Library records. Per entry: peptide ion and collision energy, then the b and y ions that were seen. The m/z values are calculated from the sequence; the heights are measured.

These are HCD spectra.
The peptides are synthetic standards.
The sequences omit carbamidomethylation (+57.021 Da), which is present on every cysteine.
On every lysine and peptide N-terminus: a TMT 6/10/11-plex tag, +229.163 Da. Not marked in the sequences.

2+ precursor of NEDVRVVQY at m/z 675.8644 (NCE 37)
182.081	4	y1
310.140	3	y2
344.213	8	b1
422.230	16	b5(2+)
471.764	4	b6(2+)
473.256	12	b2
521.298	7	b7(2+)
585.327	8	b8(2+)
588.283	100	b3
664.378	4	y5
687.351	10	b4
763.446	89	y6
878.473	6	y7
1007.516	3	y8

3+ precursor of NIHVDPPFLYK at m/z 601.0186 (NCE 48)
297.682	27	b3(2+)
344.213	99	b1
347.216	3	b4(2+)
376.276	41	y1
404.729	30	b5(2+)
457.297	100	b2
497.302	2	y6(2+)
539.339	42	y2
594.356	31	b3
652.423	21	y3
693.424	2	b4
799.492	11	y4
808.451	7	b5
896.544	7	y5
993.597	1	y6

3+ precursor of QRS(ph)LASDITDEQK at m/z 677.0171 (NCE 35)
252.671	2	y2(2+)
257.669	24	b2(2+)
341.168	40	b3(2+)
358.229	8	b1
374.706	2	y4(2+)
376.276	94	y1
397.710	5	b4(2+)
425.229	2	y5(2+)
433.228	20	b5(2+)
504.334	66	y2
514.330	8	b2
534.258	100	b7(2+)
590.800	9	b8(2+)
618.319	2	y9(2+)
633.377	72	y3
698.837	9	b10(2+)
748.404	52	y4
763.358	4	b11(2+)
849.452	50	y5
865.449	3	b5
962.536	27	y6
1077.562	4	y7
1164.595	6	y8
1235.632	3	y9

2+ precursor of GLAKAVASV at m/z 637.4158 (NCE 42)
118.086	2	y1
205.118	9	y2
276.155	1	y3
287.192	32	b1
400.276	36	b2
414.789	49	b4(2+)
450.308	100	b5(2+)
471.313	30	b3
499.842	76	b6(2+)
535.360	41	b7(2+)
578.876	13	b8(2+)
803.519	6	y6
828.571	3	b4
874.556	5	y7
899.608	3	b5
987.640	2	y8

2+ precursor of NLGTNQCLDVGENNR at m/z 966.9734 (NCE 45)
175.119	42	y1
289.162	12	y2
344.213	100	b1
403.205	21	y3
457.297	25	b2
514.319	27	b3
532.247	4	y4
589.269	10	y5
615.366	14	b4
688.337	50	y6
729.409	16	b5
803.364	5	y7
857.468	10	b6
916.448	3	y8
1017.498	3	b7
1076.479	2	y9
1245.609	2	b9

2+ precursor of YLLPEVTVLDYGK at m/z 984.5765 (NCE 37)
376.276	11	y1
393.234	68	b1
433.297	20	y2
506.318	100	b2
596.361	51	y3
619.402	72	b3
711.387	19	y4
824.472	18	y5
845.497	12	b5
923.540	8	y6
944.565	6	b6
1024.588	12	y7
1045.613	5	b7
1123.656	6	y8
1144.682	3	b8
1252.699	3	y9
1257.766	2	b9
1349.751	38	y10
1372.792	5	b10
1462.835	5	y11
1575.920	3	y12

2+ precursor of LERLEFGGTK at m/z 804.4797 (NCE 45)
343.254	100	b1
376.276	64	y1
434.242	8	y6(2+)
472.297	92	b2
477.323	14	y2
534.345	15	y3
566.322	4	b8(2+)
568.835	5	y8(2+)
591.366	32	y4
628.398	46	b3
738.435	35	y5
741.482	9	b4
867.477	13	y6
870.525	28	b5
980.561	17	y7
1017.593	4	b6
1074.615	6	b7
1131.636	5	b8
1232.684	6	b9

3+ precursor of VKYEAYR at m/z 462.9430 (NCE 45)
175.119	100	y1
329.239	25	b1
338.182	10	y2
343.752	25	b2(2+)
409.219	34	y3
425.284	18	b3(2+)
489.805	48	b4(2+)
525.323	3	b5(2+)
529.795	5	y6(2+)
538.262	9	y4
701.325	14	y5